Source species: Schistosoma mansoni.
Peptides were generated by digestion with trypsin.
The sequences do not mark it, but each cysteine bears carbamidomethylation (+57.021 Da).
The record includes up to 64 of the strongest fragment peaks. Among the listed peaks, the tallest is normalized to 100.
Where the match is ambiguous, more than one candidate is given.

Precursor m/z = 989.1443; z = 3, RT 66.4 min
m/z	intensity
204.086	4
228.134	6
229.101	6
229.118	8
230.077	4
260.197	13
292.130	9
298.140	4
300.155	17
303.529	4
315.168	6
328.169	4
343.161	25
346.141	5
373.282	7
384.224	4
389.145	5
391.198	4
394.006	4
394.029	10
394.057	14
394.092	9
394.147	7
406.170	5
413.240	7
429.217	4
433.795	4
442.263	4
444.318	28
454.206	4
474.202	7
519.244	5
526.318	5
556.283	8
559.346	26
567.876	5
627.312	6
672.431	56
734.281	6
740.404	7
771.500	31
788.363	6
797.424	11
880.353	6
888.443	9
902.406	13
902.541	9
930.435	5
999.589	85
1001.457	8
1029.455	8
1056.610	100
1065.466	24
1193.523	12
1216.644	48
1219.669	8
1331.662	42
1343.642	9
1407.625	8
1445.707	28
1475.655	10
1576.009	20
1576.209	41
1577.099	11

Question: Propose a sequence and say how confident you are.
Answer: GEKPTM(+15.99)QNYQVDLNDCGPMVLDALIK
Confidence: confident, 99%
Next best: none

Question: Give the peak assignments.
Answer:
ion	m/z
QV internal	228.134
PM internal	229.101
DL internal	229.118
ND internal	230.077
y2	260.197
YQ internal	292.130
b3-NH3	298.140
LDA internal	300.155
b3	315.168
PMV internal	328.169
QVD internal	343.161
PTM(+15.99) internal	346.141
y3	373.282
YQV internal	391.198
QNY internal	406.170
LDAL internal	413.240
y4	444.318
PTM(+15.99)Q internal	474.202
PMVLD internal	556.283
y5	559.346
y6	672.431
y7	771.500
b7	788.363
b8	902.406
y8	902.541
y9	999.589
y10	1056.610
b9	1065.466
b10	1193.523
y11	1216.644
y12	1331.662
b12	1407.625
y13	1445.707

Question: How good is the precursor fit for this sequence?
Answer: Using the theoretical m/z of 989.1416, one obtains an error of +2.7 ppm.

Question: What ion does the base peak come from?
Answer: m/z 1056.610 represents y10, namely the last 10 residues (GPMVLDALIK), charge 1+.

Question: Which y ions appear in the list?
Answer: y2, y3, y4, y5, y6, y7, y8, y9, y10, y11, y12 and y13.

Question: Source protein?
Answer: Succinate dehydrogenase [ubiquinone] iron-sulfur subunit, mitochondrial (A0A5K4EI03), residues 15 to 40.